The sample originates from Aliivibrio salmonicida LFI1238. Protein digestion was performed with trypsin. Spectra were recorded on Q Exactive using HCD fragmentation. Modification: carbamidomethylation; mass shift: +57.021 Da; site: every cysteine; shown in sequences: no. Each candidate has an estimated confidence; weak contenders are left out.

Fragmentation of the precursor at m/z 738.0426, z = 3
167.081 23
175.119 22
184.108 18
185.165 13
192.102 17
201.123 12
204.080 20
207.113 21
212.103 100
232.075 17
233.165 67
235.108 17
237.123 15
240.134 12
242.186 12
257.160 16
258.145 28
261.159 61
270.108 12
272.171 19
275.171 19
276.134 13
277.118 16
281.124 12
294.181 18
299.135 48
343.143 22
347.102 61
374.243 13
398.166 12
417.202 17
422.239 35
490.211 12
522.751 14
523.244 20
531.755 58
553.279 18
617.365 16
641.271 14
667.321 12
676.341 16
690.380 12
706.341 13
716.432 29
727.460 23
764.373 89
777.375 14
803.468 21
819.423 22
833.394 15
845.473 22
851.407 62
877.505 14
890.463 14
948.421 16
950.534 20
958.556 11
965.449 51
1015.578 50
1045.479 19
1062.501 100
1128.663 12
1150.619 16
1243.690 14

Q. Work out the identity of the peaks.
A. 275.171 [y2]; 422.239 [y3]; 553.279 [y4]; 667.321 [y5]; 764.373 [y6]; 851.407 [y7]; 965.449 [y8]; 1062.501 [y9]; 531.755 [y9 2+]; 261.159 [b2]; 374.243 [b3]; 617.365 [b5]; 716.432 [b6]; 803.468 [b7]; 950.534 [b8]; 1150.619 [b10]; 257.160 [y2-H2O]; 258.145 [y2-NH3]; 833.394 [y7-H2O]; 417.202 [y7-H2O 2+]; 948.421 [y8-NH3]; 1045.479 [y9-NH3]; 522.751 [y9-H2O 2+]; 523.244 [y9-NH3 2+]; 233.165 [a2]; 184.108 [internal-PN-CO]; 207.113 [internal-SF-CO]; 212.103 [internal-PN]; 235.108 [internal-SF]; 242.186 [internal-LK]; 276.134 [internal-FQ]; 277.118 [internal-FE]; 281.124 [internal-PNS-H2O]; 299.135 [internal-PNS]; 343.143 [internal-PNM]; 490.211 [internal-PNMF]; 641.271 [internal-PNSPNM]

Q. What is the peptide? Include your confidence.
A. IFLKDVSFEAPNSPNMFQK - very strong
Probable co-eluting peptide: CADLGLETVIVER (2+), giving 175.119 [y1]; 232.075 [b2]; 347.102 [b3]; 845.473 [y7]; 958.556 [y8]; 1015.578 [y9]; 1128.663 [y10]; 1243.690 [y11]